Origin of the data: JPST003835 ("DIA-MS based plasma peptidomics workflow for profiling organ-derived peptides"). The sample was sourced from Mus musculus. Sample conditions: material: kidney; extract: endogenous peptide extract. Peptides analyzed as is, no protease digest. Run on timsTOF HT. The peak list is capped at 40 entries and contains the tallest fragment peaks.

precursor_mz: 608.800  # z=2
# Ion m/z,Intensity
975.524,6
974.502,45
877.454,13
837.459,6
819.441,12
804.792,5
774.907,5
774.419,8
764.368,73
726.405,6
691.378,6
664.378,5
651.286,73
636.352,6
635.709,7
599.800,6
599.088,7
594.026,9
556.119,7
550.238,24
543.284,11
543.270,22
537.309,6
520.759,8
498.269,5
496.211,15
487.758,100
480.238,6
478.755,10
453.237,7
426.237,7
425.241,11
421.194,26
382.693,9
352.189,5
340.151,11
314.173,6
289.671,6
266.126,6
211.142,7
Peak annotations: y8(2+) = 487.758, y5 = 651.286, y6 = 764.368, y8 = 974.502, y3 = 421.194, y4 = 550.238, y9-18(2+) = 543.270, y7 = 877.454, b3 = 340.151, a4 = 425.241, y8-18(2+) = 478.755, y6(2+) = 382.693, b4 = 453.237, y2-18 = 266.126, prec-18(2+) = 599.800, internal-PLLTEH = 691.378
Possible identities:
  (+42.01)-AEPLLTEHQH - secure
Theoretical neutral mass: 1215.5884 Da
From protein: Protein HEXIM1 (Hexim1, Q8R409)
Position in protein: 2-11
Taxon: Mus musculus
Neutral mass: 1215.585 Da